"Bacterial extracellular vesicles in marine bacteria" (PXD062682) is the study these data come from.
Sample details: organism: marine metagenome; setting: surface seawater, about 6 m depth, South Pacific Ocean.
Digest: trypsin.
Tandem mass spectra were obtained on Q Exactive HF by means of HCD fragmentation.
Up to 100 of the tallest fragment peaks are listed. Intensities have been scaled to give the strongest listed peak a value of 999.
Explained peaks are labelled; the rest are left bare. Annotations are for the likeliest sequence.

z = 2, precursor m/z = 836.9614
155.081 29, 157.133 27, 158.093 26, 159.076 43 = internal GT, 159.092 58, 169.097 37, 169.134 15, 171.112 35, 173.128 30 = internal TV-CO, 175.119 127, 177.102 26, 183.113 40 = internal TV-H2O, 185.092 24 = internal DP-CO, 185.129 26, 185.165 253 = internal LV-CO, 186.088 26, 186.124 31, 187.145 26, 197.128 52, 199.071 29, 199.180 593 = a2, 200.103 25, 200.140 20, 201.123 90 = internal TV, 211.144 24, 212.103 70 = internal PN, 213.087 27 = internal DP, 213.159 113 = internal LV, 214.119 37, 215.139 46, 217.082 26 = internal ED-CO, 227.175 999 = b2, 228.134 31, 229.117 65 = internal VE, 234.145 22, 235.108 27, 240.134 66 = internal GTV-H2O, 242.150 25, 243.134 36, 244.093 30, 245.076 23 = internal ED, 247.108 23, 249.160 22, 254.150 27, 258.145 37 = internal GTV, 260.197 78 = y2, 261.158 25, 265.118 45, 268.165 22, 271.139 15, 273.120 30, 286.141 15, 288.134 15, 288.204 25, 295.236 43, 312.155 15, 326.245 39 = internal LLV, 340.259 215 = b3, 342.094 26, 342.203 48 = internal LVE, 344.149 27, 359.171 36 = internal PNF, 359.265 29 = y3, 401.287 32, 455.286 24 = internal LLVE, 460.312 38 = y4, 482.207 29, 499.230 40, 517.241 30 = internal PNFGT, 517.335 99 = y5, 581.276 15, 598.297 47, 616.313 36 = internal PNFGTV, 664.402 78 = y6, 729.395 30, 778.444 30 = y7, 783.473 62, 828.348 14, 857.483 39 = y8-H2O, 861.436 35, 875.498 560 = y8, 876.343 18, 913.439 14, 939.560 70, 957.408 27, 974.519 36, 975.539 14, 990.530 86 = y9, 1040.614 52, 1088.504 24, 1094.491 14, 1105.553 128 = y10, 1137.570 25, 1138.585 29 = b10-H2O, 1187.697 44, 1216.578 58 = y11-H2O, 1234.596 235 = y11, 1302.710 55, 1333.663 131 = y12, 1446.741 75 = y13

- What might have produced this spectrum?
  ILLVEDDPNFGTVLK (prob. 99%)

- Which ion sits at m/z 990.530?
  The ion y9 accounts for m/z 990.530: the last 9 residues (DPNFGTVLK), charge 1+.